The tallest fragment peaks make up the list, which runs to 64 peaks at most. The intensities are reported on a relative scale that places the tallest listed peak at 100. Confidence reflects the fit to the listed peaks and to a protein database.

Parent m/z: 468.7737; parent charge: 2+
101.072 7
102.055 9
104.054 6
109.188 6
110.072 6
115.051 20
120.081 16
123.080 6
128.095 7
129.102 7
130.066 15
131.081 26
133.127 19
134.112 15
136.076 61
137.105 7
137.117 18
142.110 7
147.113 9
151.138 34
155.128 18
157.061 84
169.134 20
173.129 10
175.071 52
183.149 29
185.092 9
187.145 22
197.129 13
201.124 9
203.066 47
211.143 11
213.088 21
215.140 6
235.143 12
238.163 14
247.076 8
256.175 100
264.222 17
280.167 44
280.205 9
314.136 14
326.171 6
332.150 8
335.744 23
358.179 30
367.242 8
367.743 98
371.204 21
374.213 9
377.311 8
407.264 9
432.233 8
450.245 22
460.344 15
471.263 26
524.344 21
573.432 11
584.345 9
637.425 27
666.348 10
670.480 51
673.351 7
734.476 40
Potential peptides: {"SDPIM[+15.9949]LLK[+4.0251]": "confident, 99%"}
Modified residues: oxidation on M5 and a SILAC label on K8
Theoretical neutral mass: 935.5300 Da
Share of listed intensity explained: 42%
Backbone bonds with an ion: 6 of 7
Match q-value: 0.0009
Protein: Pyruvate dehydrogenase E1 component subunit alpha, somatic form, mitochondrial (PDHA1, P08559)
Residues: 314-321
Species: Homo sapiens
Stretches of unproven order: S1-D2
Ions assigned:
- 367.743: y6^2
- 175.071: a2
- 670.480: y6-CH4SO
- 203.066: b2
- 734.476: y6
- 151.138: y1
- 358.179: internal PIM[+15.9949]
- 637.425: y5
- 471.263: internal PIM[+15.9949]L
- 335.744: y6-CH4SO^2
- 524.344: y4
- 133.127: y1-H2O
- 264.222: y2
- 460.344: y4-CH4SO
- 134.112: y1-NH3
- 573.432: y5-CH4SO
- 584.345: internal PIM[+15.9949]LL
- 374.213: internal IM[+15.9949]L
- 377.311: y3
- 104.054: imm(M)
- 326.171: internal DPI

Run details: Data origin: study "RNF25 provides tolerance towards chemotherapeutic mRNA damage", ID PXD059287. The origin of the sample is Homo sapiens. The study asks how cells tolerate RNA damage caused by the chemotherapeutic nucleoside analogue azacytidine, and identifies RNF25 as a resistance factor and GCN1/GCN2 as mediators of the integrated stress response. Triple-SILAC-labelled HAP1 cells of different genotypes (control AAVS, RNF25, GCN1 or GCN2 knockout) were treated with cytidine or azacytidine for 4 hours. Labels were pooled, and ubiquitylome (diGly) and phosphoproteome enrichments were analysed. Sample conditions: strain: HAP1; material: cells; dose: 5 µM; time: 4 hours; extract: diGly (ubiquitin remnant) peptide enrichment. For digestion, trypsin was used. Instrument: Q Exactive Plus; fragmentation: HCD.